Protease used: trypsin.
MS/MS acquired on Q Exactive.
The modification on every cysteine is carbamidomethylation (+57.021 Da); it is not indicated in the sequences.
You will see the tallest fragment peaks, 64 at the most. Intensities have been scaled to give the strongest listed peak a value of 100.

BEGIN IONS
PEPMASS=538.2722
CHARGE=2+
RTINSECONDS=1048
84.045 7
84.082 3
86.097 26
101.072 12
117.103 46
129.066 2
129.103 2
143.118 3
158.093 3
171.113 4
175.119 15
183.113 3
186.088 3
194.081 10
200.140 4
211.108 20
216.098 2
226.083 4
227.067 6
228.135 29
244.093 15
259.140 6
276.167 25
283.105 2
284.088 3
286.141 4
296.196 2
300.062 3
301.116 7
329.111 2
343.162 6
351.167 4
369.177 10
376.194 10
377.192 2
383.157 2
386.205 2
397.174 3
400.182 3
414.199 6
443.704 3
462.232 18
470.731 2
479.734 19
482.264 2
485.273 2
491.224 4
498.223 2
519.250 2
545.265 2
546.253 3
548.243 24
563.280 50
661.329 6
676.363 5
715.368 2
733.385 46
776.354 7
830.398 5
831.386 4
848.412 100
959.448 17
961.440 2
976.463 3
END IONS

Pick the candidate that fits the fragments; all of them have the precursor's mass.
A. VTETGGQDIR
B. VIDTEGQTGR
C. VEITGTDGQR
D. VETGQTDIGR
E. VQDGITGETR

It is E, VQDGITGETR. b and y ions matched: 3 for A, 2 for B, 2 for C, 2 for D and 11 for E.

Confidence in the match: 99%
Marked peaks: y1+ = 175.12, y2+ = 276.17, y4+ = 462.23, y5+ = 563.28, y6+ = 676.36, y7+ = 733.39, y8+ = 848.41, y9+ = 976.46, b2+ = 228.14, b3+ = 343.16, b4+ = 400.18, y1-NH3+ = 158.09, y2-NH3+ = 259.14, y5-H2O+ = 545.27, y5-NH3+ = 546.25, y7-H2O+ = 715.37, y8-H2O+ = 830.40, y8-NH3+ = 831.39, y9-NH3+ = 959.45, y9-H2O++ = 479.73, b2-NH3+ = 211.11, b4-NH3+ = 383.16, a2+ = 200.14, GI-CO internal = 143.12, GI internal = 171.11, QD-CO internal = 216.10, QD internal = 244.09, DGI internal = 286.14, QDG internal = 301.12, QDGI internal = 414.20, Imm-E-H2O = 84.05, Imm-L/I = 86.10, Imm-Q = 101.07